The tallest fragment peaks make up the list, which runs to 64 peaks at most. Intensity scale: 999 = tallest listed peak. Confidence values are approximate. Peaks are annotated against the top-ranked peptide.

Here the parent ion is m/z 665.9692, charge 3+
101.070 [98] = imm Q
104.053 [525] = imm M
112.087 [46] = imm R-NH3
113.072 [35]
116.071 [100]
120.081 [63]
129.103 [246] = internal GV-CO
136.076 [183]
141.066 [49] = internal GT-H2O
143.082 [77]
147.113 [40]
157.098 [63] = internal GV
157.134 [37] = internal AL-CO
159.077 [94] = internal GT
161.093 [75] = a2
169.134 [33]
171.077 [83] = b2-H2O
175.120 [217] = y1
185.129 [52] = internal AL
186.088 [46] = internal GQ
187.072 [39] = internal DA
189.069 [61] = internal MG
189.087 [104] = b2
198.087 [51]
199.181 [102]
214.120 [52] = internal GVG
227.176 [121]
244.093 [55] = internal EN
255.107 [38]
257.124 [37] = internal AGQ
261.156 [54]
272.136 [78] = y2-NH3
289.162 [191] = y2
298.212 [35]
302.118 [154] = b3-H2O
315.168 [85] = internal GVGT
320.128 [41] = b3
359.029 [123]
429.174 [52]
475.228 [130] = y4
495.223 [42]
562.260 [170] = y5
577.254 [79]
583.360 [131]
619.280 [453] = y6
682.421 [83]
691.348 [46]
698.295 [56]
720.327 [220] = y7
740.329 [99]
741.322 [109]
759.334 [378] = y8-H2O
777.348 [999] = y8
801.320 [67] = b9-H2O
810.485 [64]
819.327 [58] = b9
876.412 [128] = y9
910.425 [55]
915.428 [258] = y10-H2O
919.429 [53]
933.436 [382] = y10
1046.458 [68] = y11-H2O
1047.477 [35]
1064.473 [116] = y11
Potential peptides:
1) STMAGQGDALMGVGTGSGENR (secure)
Calculated monoisotopic mass: 1994.8786 Da; Mass error: +3.6 ppm; Backbone bonds with an ion: 13 of 20; Neutral mass: 1994.886 Da; Residues whose order the peaks leave open: S1-T2, A4-A9, G18-E19

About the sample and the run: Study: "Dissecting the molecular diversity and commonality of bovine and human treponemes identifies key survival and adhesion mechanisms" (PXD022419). Sample details: material: cell pellet. The digest was prepared with trypsin. Acquisition was done on Q Exactive.